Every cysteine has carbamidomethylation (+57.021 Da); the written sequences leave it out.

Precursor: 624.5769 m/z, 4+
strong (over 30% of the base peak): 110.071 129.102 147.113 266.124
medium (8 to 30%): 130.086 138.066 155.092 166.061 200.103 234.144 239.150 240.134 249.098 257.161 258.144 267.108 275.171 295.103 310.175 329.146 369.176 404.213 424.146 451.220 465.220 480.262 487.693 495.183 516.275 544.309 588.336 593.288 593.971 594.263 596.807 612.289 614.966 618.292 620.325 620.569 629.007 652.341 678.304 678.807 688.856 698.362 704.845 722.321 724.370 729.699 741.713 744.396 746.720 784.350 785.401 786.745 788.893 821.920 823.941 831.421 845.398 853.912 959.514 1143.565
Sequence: HQAQEQKDKVSEKKDQALEQK
Probability: 99%
PTMs: none | Molecular formula: C104H175N33O38 | Calculated monoisotopic mass: 2494.2776 Da | Error: +0.4 ppm | Bonds covered: 14 of 20 | Source protein: Microtubule-associated protein 1A (MAP1A, P78559) | Location: 1534-1554 | Taxon: Homo sapiens | Neutral mass: 2494.278 Da
Ion assignments: immonium H (110.07) | y1-H2O (129.10) | y1-NH3 (130.09) | y1 (147.11) | internal QA (200.10) | b2-NH3 (249.10) | y2-H2O (257.16) | y2-NH3 (258.14) | b2 (266.12) | y2 (275.17) | internal AQE (329.15) | y3 (404.21) | b4 (465.22) | y8^2 (480.26) | y9^2 (544.31) | y5 (588.34) | b15^3 (593.97) | b5 (594.26) | b10^2 (596.81) | p-NH3^4 (620.33) | y11^2 (652.34) | b12^2 (704.85) | b6 (722.32) | y20^3 (786.75) | b14-H2O^2 (823.94) | y7 (831.42) | y8 (959.51)

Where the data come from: The sample comes from Homo sapiens. Experimental condition: clinical group: histologically normal; time: adult; material: frontal cortex; extract: basic reversed-phase peptide fractionation; method: basic reversed-phase fractionation, LTQ Orbitrap Elite; fraction: 06. Protease: trypsin. Frag. method: HCD.